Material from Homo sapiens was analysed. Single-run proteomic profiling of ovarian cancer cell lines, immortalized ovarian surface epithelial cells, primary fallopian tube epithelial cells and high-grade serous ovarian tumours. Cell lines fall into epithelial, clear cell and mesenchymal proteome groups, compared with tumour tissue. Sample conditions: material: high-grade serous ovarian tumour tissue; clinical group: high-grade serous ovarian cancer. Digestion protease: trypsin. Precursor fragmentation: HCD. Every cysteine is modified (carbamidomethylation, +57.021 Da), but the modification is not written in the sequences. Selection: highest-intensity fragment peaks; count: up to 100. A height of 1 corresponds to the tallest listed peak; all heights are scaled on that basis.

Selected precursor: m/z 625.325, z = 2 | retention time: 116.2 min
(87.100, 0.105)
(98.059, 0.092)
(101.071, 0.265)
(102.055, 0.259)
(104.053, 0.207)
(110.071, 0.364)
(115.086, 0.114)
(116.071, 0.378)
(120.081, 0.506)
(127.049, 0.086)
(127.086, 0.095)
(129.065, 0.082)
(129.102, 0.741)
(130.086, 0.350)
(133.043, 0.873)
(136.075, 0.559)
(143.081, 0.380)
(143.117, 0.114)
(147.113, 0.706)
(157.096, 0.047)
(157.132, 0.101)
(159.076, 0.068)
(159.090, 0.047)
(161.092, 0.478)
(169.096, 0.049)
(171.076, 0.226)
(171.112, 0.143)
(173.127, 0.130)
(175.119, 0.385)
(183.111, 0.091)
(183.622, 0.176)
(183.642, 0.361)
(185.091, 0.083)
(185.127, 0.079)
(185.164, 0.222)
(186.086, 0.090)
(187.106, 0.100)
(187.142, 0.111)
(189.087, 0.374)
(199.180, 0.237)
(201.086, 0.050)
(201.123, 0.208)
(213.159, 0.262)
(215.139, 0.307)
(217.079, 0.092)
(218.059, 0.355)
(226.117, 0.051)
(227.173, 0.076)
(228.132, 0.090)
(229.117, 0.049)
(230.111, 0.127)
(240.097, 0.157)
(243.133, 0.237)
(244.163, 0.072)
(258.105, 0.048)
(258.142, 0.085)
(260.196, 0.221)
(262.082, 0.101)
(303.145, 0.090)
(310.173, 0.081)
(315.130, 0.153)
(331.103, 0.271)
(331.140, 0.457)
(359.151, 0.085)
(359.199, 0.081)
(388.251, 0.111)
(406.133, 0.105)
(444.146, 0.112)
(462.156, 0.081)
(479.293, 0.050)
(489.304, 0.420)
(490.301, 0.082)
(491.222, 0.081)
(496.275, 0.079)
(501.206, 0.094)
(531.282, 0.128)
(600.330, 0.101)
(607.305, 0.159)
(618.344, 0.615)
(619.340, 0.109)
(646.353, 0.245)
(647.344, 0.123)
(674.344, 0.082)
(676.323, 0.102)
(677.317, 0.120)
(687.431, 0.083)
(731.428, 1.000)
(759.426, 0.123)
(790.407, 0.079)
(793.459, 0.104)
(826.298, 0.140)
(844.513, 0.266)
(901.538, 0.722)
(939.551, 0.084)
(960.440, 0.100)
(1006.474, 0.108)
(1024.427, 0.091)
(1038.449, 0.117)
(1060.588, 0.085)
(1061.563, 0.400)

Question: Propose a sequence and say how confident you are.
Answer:
1. STCGLLETQIK - secure

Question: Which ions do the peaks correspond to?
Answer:
| m/z | ion |
|---|---|
| 101.071 | immonium Q |
| 102.055 | immonium E |
| 129.102 | y1-H2O |
| 130.086 | y1-NH3 |
| 133.043 | immonium C(cam) |
| 147.113 | y1 |
| 161.092 | a2 |
| 171.076 | b2-H2O |
| 189.087 | b2 |
| 260.196 | y2 |
| 331.103 | b3-H2O |
| 331.140 | internal CGL |
| 388.251 | y3 |
| 489.304 | y4 |
| 531.282 | y9^2 |
| 600.330 | y5-H2O |
| 618.344 | y5 |
| 731.428 | y6 |
| 844.513 | y7 |
| 901.538 | y8 |
| 1061.563 | y9 |